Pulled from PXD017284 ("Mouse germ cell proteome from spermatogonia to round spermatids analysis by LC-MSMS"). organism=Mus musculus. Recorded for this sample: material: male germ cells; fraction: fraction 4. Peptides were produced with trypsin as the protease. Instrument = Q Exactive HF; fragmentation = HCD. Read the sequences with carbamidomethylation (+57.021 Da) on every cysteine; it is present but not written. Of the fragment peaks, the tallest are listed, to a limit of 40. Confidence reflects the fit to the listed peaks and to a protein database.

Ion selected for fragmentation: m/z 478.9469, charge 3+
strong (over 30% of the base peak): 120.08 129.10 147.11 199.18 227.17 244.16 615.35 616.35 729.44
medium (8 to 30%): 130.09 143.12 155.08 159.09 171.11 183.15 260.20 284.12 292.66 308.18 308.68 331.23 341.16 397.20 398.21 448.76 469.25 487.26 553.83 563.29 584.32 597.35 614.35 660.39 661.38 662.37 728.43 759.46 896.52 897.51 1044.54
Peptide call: LGASPLHVDLATLK (secure, 98%)
PTMs: none | Precursor error: -3.7 ppm | Bonds covered: 9 of 13 | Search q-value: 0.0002 | Source protein: V-type proton ATPase subunit S1 (Atp6ap1, Q9R1Q9) | Residues: 146-159 | Organism: Mus musculus | Neutral mass: 1433.819 Da | Order not shown by the fragments: P5-L6, D9-T12
Interpreted peaks: 129.10 y(1)-H2O+, 130.09 y(1)-NH3+, 143.12 a(2)+, 147.11 y(1)+, 171.11 b(2)+, 260.20 y(2)+, 448.76 y(8)++, 553.83 y(10)++, 597.35 y(11)++, 660.39 y(6)+, 661.38 y(13)++, 759.46 y(7)+, 896.52 y(8)+